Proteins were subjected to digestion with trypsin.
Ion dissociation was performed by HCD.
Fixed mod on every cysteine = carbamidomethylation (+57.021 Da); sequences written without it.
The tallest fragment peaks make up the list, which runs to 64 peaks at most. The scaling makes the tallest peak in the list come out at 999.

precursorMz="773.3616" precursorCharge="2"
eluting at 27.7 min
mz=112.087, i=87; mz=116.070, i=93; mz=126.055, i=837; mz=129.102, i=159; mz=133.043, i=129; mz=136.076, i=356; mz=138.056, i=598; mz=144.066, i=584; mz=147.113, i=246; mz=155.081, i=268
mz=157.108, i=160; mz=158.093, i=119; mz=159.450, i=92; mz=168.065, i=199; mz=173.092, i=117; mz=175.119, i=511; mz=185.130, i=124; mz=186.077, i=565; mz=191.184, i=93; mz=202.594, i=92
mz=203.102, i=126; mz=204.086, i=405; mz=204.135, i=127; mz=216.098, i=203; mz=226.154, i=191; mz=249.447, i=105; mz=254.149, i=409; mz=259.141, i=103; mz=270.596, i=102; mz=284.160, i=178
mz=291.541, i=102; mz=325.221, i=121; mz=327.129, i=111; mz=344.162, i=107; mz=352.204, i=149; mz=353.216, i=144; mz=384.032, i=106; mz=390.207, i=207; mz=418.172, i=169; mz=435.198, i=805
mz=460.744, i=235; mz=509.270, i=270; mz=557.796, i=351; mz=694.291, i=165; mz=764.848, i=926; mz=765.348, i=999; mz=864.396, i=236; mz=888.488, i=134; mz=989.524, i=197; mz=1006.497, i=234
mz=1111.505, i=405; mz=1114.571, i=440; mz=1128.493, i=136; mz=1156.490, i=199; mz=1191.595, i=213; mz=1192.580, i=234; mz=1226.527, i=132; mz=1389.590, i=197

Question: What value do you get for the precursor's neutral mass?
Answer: It is 1544.709 Da, since (m/z − 1.00728) × 2 gives that value.

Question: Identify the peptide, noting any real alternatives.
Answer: RYDQMVAYENTR [very high]

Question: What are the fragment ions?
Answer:
765.35,precursor-NH3++ 13C
764.85,precursor-NH3++
435.20,b3
175.12,y1
1111.51,y9
136.08,imm. Y
864.40,b7
390.21,y3
1156.49,b9
1389.59,y11
418.17,b3-NH3
694.29,b5
157.11,y1-H2O
1226.53,y10
158.09,y1-NH3
259.14,y2-NH3
112.09,imm. R-NH3